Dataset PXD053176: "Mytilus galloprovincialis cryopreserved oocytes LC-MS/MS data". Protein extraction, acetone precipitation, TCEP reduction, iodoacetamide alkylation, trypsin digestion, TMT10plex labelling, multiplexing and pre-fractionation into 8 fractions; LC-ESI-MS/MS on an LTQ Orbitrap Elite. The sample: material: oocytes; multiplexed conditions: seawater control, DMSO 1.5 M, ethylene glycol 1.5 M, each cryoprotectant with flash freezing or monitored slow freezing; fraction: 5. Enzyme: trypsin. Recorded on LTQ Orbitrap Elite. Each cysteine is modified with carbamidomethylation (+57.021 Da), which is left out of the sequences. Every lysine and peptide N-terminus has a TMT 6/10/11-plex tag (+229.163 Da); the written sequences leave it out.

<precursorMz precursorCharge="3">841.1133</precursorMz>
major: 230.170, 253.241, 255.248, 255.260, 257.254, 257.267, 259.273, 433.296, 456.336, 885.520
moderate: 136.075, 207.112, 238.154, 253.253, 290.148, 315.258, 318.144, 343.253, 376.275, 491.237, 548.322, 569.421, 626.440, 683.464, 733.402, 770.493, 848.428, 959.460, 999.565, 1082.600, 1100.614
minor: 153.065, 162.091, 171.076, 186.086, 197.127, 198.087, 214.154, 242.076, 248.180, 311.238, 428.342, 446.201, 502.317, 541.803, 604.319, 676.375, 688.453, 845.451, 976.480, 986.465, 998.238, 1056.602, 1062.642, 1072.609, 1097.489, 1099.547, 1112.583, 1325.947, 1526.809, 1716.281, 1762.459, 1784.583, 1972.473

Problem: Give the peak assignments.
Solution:
- intact tag, 230.170
- a1, 315.258
- b1, 343.253
- y1, 376.275
- a2, 428.342
- y2, 433.296
- b2, 456.336
- b3, 569.421
- b4, 626.440
- b5, 683.464
- b6, 770.493
- b7, 885.520
- b8, 999.565
- a9, 1072.609
- b9-H2O, 1082.600
- b9, 1100.614

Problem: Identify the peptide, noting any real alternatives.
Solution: IILGGSDNTVSM(ox)IQDGQNGK, 0.99

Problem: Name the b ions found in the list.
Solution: b1, b2, b3, b4, b5, b6, b7, b8 and b9.

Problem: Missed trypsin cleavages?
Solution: None were missed.

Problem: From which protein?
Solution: Farnesoic acid O-methyl transferase domain-containing protein (MGAL_10B025937, A0A8B6BT39), residues 89 to 108.